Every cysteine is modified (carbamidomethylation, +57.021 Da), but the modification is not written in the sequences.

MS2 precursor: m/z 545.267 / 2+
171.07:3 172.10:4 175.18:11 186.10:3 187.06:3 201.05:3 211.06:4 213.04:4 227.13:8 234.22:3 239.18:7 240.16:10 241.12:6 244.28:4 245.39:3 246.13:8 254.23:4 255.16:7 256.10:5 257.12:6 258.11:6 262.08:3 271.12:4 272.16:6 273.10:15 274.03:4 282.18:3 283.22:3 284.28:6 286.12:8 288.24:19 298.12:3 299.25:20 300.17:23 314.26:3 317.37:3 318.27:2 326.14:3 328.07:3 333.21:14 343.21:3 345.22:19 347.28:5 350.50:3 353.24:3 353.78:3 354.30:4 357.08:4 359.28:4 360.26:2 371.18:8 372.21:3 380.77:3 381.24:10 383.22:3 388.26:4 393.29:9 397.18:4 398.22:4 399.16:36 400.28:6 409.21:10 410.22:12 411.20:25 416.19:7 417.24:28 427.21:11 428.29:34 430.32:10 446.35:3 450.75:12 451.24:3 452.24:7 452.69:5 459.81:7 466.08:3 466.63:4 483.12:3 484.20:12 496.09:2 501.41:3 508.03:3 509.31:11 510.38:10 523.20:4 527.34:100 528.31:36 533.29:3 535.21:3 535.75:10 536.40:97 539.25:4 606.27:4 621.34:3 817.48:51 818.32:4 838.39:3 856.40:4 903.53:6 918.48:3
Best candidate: GNTPVHSYSK (0.99)
PTMs: none
Chemical formula: C47H72N14O16
Theoretical neutral mass: 1088.5251 Da
Explained intensity: 24%
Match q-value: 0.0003
Protein match: cGMP-dependent protein kinase (AB1Y20_009319, A0AB34K408)
Location: 150-159
Organism: Prymnesium parvum
Precursor neutral mass: 1088.519 Da
Residues the ladder does not order: G1-N2, P4-V5, S9-K10
What each peak is: 172.10 -> b2, 234.22 -> y2, 255.16 -> b3-18, 273.10 -> b3, 397.18 -> y3, 409.21 -> y7^2+, 452.24 -> b5-17, 484.20 -> y4, 536.40 -> parent-18^2+, 606.27 -> b6, 621.34 -> y5, 817.48 -> y7, 818.32 -> y7 M+1, 838.39 -> b8-18, 856.40 -> b8, 918.48 -> y8

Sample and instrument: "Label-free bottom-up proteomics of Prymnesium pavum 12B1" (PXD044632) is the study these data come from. Derived from Prymnesium parvum. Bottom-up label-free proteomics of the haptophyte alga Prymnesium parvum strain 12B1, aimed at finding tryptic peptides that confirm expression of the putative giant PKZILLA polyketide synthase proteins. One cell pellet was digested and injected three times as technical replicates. Experimental condition: strain: 12B1; material: lyophilized cell pellet; extract: tryptic peptides (urea/SDS lysate). Digested with trypsin. How were the spectra acquired? On Orbitrap Fusion, using CID. Fragment m/z values are accurate only to about 0.5.